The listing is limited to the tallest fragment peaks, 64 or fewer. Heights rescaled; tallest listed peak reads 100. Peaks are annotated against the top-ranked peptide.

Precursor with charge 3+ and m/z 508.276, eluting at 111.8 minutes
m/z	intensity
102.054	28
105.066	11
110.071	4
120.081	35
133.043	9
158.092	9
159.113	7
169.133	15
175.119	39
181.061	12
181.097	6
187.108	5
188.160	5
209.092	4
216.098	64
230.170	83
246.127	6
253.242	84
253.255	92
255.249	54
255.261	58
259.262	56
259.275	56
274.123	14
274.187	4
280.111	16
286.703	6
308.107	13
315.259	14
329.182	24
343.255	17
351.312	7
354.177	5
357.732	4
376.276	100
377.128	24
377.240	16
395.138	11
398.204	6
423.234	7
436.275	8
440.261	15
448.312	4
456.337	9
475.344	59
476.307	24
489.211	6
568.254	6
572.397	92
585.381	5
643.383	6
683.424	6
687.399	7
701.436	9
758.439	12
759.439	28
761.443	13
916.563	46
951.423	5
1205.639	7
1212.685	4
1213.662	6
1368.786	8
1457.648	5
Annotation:
immonium E 102.054
immonium F 120.081
immonium C(cam) 133.043
b2 216.098
intact tag 230.170
y3++ 286.703
b3 329.182
y1 376.276
internal-C(cam)FS-H2O 377.128
internal-C(cam)FS 395.138
y2 475.344
b4 489.211
y3 572.397
y4-H2O 683.424
y4 701.436
b8 951.423
Proposed peptides:
1. SQIC(cam)FSVEPVK(tmt) (confident, 99%)
Theoretical neutral mass: 1521.8064 Da; Intensity explained: 39%; Bonds covered: 7 of 10; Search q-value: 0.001; Organism: Mytilus galloprovincialis; Precursor neutral mass: 1521.806 Da

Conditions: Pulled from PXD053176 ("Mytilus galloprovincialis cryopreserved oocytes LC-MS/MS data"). The sample was taken from Mytilus galloprovincialis. Recorded for this sample: material: oocytes; multiplexed conditions: seawater control, DMSO 1.5 M, ethylene glycol 1.5 M, each cryoprotectant with flash freezing or monitored slow freezing; fraction: 4. For digestion, trypsin was used. Analysis was carried out on LTQ Orbitrap Elite.